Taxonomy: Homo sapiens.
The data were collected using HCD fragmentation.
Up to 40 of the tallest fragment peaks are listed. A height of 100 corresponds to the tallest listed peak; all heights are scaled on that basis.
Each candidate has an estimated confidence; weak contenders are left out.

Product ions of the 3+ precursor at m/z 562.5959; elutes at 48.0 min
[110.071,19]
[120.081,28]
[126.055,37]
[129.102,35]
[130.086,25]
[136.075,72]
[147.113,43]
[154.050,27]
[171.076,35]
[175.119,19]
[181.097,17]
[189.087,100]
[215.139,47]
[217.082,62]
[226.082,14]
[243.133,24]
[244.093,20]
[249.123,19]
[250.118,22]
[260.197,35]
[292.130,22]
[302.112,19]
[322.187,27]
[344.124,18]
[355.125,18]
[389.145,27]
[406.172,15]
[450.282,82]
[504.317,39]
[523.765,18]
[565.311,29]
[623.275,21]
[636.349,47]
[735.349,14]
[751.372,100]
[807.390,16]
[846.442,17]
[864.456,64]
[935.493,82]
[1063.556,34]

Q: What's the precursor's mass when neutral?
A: 1684.766 Da, found by subtracting 1.00728 from the m/z and multiplying the difference by 3.

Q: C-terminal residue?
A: Residue: lysine (K).

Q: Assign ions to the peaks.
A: 120.08 [imm. F] | 129.10 [y1-H2O] | 130.09 [y1-NH3] | 136.08 [imm. Y] | 147.11 [y1] | 189.09 [a2] | 217.08 [b2] | 226.08 [int(EN-H2O)] | 244.09 [int(EN)] | 292.13 [int(YQ)] | 406.17 [int(NYQ)] | 450.28 [y3] | 523.77 [y9-NH3^2] | 565.31 [y4] | 636.35 [y5] | 735.35 [y12^2] | 751.37 [y6] | 846.44 [y7-H2O] | 864.46 [y7] | 935.49 [y8] | 1063.56 [y9]

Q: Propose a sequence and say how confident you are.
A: SEENYQALDADFRK
Confidence: confident
Other possibilities: none

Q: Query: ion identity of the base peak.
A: m/z 189.087 is assigned as a2, that is, the first 2 residues (SE), charge 1+, minus CO.

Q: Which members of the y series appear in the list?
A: y1, y3, y4, y5, y6, y7, y8, y9 and y12.